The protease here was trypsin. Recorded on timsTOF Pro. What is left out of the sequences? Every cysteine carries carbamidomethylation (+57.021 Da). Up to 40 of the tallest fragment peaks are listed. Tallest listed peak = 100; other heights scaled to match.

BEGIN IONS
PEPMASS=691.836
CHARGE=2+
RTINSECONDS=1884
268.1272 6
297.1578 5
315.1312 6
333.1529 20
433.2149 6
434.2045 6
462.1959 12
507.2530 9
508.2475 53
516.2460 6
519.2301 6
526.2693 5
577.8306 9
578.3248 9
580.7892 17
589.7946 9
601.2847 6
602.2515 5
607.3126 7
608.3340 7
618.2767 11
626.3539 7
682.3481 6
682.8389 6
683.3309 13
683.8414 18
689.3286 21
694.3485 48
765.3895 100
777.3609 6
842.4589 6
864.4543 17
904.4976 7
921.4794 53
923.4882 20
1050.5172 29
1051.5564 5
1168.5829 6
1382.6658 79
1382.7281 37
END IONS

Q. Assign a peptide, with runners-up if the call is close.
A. FGQEGVASVGFER - 0.99

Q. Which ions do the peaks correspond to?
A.
ion	m/z
internal GQE	315.1312
b3+	333.1529
y3-H2O+	433.2149
y3-NH3+	434.2045
b4+	462.1959
y4+	508.2475
b5+	519.2301
y11-H2O++	580.7892
y11++	589.7946
y5+	607.3126
b6+	618.2767
parent-H2O++	682.8389
parent-NH3++	683.3309
b7+	689.3286
y6+	694.3485
y7+	765.3895
y8+	864.4543
y9+	921.4794
y10+	1050.5172
parent+	1382.6658